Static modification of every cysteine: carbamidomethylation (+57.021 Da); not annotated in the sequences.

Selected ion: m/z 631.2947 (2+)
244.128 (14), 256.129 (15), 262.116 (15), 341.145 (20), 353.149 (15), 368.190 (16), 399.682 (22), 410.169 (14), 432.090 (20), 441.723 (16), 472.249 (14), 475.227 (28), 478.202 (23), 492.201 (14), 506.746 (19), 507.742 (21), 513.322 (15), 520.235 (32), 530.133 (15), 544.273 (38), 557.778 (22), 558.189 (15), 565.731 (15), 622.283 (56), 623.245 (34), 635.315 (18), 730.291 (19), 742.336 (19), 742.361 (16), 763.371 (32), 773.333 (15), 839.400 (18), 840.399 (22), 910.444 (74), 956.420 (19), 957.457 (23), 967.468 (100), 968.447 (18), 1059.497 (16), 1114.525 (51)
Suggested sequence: GFTALHDPAGFE
Confidence: very low, 30%
Alternatives: something else (moderate, 70%)
Precursor neutral mass: 1260.575 Da
Fragment ions: 341.145 internal-DPAG | 472.249 b5-H2O | 475.227 b10-H2O²⁺ | 520.235 y5 | 557.778 b11²⁺ | 622.283 precursor-H2O²⁺ | 742.361 b7 | 839.400 b8 | 910.444 b9 | 967.468 b10 | 1114.525 b11

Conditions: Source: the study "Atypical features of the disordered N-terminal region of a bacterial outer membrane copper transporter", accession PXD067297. The specimen is from Caulobacter vibrioides NA1000. Conditions of this sample: strain: NA1000; medium: PYE. For digestion, trypsin was used. Acquisition was done on timsTOF Pro.